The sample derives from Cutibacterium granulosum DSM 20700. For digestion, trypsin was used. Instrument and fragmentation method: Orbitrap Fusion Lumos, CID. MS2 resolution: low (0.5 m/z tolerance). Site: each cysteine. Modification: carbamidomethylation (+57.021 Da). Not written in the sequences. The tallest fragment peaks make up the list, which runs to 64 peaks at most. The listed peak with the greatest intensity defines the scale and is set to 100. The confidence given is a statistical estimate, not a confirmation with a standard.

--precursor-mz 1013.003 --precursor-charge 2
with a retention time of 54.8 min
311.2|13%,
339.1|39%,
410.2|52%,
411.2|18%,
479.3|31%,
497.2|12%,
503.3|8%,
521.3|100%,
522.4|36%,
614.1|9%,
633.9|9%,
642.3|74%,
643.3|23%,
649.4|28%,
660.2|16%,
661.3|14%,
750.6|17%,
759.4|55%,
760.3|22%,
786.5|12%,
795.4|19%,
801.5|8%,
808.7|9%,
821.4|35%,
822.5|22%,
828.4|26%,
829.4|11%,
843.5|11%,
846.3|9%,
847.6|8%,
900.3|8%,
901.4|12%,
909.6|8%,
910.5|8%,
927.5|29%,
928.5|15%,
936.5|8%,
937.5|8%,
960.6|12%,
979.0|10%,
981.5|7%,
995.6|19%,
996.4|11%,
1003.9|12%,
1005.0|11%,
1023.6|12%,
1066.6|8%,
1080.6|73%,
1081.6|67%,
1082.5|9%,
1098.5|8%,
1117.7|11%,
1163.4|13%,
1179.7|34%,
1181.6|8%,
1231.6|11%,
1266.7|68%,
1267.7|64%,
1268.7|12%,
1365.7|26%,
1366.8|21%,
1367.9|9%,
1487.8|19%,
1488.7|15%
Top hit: [Gln->pyro-Glu]-QNLASYVSVGSDATKPGYGK
Match confidence: confident
Mods: cyclisation to pyroglutamate on the N-terminus; Measured neutral mass: 2023.991 Da; Stretches of unproven order: Q1-N2, G17-K20
Peak identities: a(3) 311.2 | b(3) 339.1 | b(4) 410.2 | b(4) M+1 411.2 | b(5)-H2O 479.3 | b(5) 497.2 | y(5) 521.3 | y(5) M+1 522.4 | y(13)^2 633.9 | b(6)-H2O 642.3 | y(6) 649.4 | b(6) 660.2 | y(7) 750.6 | b(7) 759.4 | b(7) M+1 760.3 | b(16)^2 801.5 | y(16)^2 808.7 | y(8) 821.4 | y(8) M+1 822.5 | b(8)-H2O 828.4 | b(8) 846.3 | y(18)^2 900.3 | b(9)-H2O 927.5 | y(9) 936.5 | prec-H2O^2 1003.9 | y(10) 1023.6 | y(11) 1080.6 | y(12) 1179.7 | y(13) 1266.7 | y(13) M+1 1267.7 | y(14) 1365.7 | y(14) M+1 1366.8 | b(15)-NH3 1487.8 | b(15)-NH3 M+1 1488.7